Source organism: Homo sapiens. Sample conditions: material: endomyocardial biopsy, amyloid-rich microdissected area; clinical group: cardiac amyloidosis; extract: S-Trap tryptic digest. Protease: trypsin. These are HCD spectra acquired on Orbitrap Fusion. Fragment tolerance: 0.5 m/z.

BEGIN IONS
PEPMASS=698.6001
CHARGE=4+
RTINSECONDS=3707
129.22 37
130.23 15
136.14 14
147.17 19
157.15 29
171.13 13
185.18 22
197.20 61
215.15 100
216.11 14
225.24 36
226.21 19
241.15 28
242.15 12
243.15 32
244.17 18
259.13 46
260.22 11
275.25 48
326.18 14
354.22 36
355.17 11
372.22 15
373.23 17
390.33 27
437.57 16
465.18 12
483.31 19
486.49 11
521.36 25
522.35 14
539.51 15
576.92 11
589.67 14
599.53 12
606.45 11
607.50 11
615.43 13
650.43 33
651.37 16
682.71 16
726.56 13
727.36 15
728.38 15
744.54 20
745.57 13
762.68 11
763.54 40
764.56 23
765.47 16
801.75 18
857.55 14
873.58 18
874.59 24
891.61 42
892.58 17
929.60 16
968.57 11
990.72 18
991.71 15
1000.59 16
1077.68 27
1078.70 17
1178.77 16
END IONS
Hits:
  ELEEISERLEEAGGATSVQIEMN[Deamidated]KK | secure
Formula: C116H195N31O46S | Mass error: +4.3 ppm | Measured neutral mass: 2790.371 Da
Assigned peaks: y1-H2O = 129.22; y1 = 147.17; a2 = 215.15; b2-H2O = 225.24; b2 = 243.15; y2 = 275.25; b3-H2O = 354.22; b3-H2O+i = 355.17; b3 = 372.22; y3 = 390.33; b4-H2O = 483.31; y4 = 521.36; y9^2 = 539.51; y5 = 650.43; y5+i = 651.37; y13^2 = 682.71; y6 = 763.54; y6+i = 764.56; y7-H2O = 873.58; y7 = 891.61; y7+i = 892.58; b8-H2O = 968.57; y8 = 990.72; y9 = 1077.68; y9+i = 1078.70; y10 = 1178.77